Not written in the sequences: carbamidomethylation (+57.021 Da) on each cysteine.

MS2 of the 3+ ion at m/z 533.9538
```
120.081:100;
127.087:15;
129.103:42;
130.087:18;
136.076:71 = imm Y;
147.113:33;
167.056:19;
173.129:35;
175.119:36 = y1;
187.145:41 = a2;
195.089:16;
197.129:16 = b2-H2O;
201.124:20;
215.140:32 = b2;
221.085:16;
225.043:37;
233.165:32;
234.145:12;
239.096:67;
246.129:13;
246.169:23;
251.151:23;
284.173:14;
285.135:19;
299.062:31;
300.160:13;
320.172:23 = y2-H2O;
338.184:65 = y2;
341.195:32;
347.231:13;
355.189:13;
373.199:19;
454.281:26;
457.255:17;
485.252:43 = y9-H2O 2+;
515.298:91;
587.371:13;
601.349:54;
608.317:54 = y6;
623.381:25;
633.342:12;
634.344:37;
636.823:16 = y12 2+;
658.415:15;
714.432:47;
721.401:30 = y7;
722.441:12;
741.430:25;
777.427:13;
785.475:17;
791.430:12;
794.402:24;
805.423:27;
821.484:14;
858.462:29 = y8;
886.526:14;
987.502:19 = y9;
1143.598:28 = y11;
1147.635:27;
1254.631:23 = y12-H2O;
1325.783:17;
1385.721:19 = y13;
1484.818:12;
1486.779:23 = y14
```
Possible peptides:
1) ITIEGVEHLGGGVYR (confident)
Modifications: none
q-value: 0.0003
Measured neutral mass: 1598.840 Da
Order not shown by the fragments: G5-V6, G10-V13

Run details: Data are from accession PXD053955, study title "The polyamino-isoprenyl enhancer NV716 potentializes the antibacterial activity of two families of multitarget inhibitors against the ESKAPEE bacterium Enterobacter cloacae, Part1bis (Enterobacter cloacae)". The biological source of the sample is Enterobacter cloacae. Proteins were subjected to digestion with trypsin. Note that the instrument was Q Exactive Plus. Fragment m/z values are singly charged equivalents where a charge could be assigned, and as recorded otherwise.